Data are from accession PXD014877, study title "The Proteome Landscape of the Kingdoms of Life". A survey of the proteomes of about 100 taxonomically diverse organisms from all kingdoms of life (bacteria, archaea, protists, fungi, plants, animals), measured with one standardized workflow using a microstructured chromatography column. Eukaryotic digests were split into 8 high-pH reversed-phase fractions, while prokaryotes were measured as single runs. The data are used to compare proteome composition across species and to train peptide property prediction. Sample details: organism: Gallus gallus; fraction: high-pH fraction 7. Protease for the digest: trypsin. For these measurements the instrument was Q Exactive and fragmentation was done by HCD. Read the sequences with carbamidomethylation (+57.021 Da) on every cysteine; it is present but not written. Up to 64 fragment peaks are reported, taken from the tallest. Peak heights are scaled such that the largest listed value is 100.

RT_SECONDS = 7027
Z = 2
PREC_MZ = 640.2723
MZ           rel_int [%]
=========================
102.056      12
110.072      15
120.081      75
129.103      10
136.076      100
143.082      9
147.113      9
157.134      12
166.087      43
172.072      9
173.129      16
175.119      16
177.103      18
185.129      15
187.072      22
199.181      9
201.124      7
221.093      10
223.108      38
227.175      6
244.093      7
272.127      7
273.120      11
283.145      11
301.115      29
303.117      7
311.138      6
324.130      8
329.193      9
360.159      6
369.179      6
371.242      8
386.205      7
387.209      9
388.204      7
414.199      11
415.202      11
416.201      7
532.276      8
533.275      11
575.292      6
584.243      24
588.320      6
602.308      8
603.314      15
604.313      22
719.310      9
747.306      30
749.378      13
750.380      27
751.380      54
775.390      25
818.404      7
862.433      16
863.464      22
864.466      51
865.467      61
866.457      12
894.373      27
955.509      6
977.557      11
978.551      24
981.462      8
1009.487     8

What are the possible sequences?
SSHSNAYFYGF (0.99)

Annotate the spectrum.
y1 (166.087), y2 (223.108), b6 (584.243), b7 (747.306), b8 (894.373), a7 (719.310), int(SNA) (273.120), H immonium (110.072), F immonium (120.081), Y immonium (136.076)